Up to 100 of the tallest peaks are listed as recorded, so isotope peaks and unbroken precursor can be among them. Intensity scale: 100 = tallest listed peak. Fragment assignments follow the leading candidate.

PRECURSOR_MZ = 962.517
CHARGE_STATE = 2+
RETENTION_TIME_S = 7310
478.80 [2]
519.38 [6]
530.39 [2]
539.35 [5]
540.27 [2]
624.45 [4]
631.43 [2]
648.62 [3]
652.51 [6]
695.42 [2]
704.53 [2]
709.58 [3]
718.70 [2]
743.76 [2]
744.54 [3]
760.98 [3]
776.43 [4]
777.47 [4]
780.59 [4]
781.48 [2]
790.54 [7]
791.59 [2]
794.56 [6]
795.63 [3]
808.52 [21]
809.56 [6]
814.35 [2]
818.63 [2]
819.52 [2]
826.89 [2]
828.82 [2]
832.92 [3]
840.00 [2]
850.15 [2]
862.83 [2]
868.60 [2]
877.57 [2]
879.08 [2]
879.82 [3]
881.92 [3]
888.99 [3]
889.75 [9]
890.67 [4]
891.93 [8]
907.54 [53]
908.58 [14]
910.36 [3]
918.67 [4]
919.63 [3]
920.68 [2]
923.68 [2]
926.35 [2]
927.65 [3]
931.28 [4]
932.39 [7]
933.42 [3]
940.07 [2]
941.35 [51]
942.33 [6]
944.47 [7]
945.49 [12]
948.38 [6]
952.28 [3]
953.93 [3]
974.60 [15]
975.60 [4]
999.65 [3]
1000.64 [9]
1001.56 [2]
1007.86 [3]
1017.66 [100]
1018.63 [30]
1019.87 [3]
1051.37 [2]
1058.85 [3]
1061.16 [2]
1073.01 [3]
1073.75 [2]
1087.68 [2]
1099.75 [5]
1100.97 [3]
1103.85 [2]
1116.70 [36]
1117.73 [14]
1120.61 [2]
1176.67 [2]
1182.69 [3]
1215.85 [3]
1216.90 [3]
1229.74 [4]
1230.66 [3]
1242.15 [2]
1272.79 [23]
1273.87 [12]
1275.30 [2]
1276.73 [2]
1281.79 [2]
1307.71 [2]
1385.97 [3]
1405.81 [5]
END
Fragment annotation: 519.38 (y(4)); 1017.66 (y(8)); 1116.70 (y(9) +V); 1215.85 (y(10) +V); 1272.79 (y(11) +G); 539.35 (b(4)); 652.51 (b(5) +I); 709.58 (b(6) +G); 808.52 (b(7) +V); 907.54 (b(8) +V); 1276.73 (b(11) +PTK(+43.01)); 1405.81 (b(12) +E); 999.65 (y(8)-H2O); 1000.64 (y(8)-NH3); 1099.75 (y(9)-NH3); 790.54 (b(7)-H2O); 1087.68 (b(10)-H2O); 624.45 (a(5)); 780.59 (a(7)); 540.27 (b(4) iso1); 791.59 (b(7)-H2O iso1); 809.56 (b(7) iso1); 908.58 (b(8) iso1); 1001.56 (y(8)-NH3 iso1); 1018.63 (y(8) iso1); 1117.73 (y(9) iso1); 1273.87 (y(11) iso1)
Best match: FLYDIGVVPTK(+43.01)EPFQK
Certainty: 0.85
Explained intensity: 57%
Bonds covered: 7 of 15
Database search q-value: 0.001
Source protein: Leucine--tRNA ligase (leuS, P36430)
Location: 547-562
Species: Bacillus subtilis
Neutral mass: 1923.019 Da
Order taken from the database: F1-D4, P9-K11, P13-K16

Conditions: The biological source of the sample is Bacillus subtilis subsp. subtilis str. 168. It compares small protein enrichment on small-pore solid phase material, alternative proteases to trypsin (Lys-C, Arg-C, chymotrypsin) and a proteogenomic search database, and applies the protocol to cells grown under 14 conditions. Sample conditions: strain: 168 trp+; material: cells; extract: Lys-C digest; method: LTQ Orbitrap Elite, CID. Digestion protease: trypsin. Frag. method: CID. MS2 resolution: low (0.5 m/z tolerance).